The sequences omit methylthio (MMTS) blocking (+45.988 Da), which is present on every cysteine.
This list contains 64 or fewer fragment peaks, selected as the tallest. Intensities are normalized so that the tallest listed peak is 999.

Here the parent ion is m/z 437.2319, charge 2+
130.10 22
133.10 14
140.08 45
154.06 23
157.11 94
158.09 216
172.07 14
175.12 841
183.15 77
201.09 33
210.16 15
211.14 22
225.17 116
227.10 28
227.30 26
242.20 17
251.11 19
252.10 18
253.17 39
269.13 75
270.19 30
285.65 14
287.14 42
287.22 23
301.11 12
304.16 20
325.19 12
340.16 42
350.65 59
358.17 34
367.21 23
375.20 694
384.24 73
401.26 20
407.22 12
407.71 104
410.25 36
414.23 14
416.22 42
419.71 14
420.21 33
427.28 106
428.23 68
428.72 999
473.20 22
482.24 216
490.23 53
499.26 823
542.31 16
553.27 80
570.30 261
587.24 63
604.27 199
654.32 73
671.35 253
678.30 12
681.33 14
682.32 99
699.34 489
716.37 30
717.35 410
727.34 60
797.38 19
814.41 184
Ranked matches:
1) RLNDAER [confident]
Modifications: none | Formula: C34H60N14O13 | Theoretical neutral mass: 872.4464 Da | Precursor mass error: +3.2 ppm | Backbone bonds with an ion: 6 of 6 | Measured neutral mass: 872.449 Da | Order taken from the database: none
Peak labels:
175.12 y1
304.16 y2
375.20 y3
490.23 y4
604.27 y5
717.35 y6
270.19 b2
384.24 b3
499.26 b4
570.30 b5
285.65 b5^2
699.34 b6
157.11 y1-18
158.09 y1-17
287.14 y2-17
358.17 y3-17
473.20 y4-17
587.24 y5-17
253.17 b2-17
367.21 b3-17
482.24 b4-17
553.27 b5-17
681.33 b6-18
682.32 b6-17
242.20 a2
542.31 a5
671.35 a6
428.23 parent-18^2
428.72 parent-17^2
201.09 internal AE
301.11 internal NDA

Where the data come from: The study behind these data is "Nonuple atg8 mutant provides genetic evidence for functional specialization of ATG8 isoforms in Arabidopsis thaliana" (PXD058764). Biological source: Arabidopsis thaliana. Peptides were produced with trypsin as the protease. Instrument: Orbitrap Exploris 480 (fragmentation by HCD).